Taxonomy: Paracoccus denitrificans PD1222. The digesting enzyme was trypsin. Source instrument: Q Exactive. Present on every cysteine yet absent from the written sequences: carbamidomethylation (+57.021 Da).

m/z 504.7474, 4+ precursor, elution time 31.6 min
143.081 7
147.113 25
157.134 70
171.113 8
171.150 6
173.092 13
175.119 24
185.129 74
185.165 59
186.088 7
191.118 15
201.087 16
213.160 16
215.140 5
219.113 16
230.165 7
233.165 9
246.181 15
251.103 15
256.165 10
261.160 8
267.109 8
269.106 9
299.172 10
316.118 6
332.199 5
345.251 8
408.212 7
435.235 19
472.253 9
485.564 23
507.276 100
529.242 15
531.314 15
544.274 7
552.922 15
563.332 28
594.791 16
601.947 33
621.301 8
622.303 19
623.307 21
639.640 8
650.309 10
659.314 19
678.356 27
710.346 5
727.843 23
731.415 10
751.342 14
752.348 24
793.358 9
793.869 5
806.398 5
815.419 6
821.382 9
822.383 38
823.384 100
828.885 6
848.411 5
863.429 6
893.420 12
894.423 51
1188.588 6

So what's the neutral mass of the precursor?
Using (m/z − 1.00728) × 4, the mass is 2014.960 Da.

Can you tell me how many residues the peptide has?
Residue count: 17.

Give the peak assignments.
* 175.119 = y1 +R
* 435.235 = y3 +PY
* 563.332 = y4 +K
* 678.356 = y5 +D
* 815.419 = y6 +H
* 408.212 = y6 2+
* 544.274 = y9 2+ +GNT
* 1188.588 = y10 +T
* 594.791 = y10 2+
* 659.314 = y11 2+ +E
* 727.843 = y12 2+ +H
* 485.564 = y12 3+
* 793.358 = y13 2+ +M
* 529.242 = y13 3+
* 828.885 = y14 2+ +A
* 552.922 = y14 3+
* 601.947 = y15 3+ +F
* 639.640 = y16 3+ +L
* 213.160 = b2 +VL
* 650.309 = y11-H2O 2+
* 893.420 = y15-H2O 2+
* 185.165 = a2
* 332.199 = int LFA

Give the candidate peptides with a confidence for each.
VLFAMHETGNTHDKPYR [99%]

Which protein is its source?
DNA gyrase subunit A (gyrA, A1B8T7), residues 66 to 82.

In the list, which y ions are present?
y1, y3, y4, y5, y6, y9, y10, y11, y12, y13, y14, y15 and y16.

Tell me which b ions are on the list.
b2.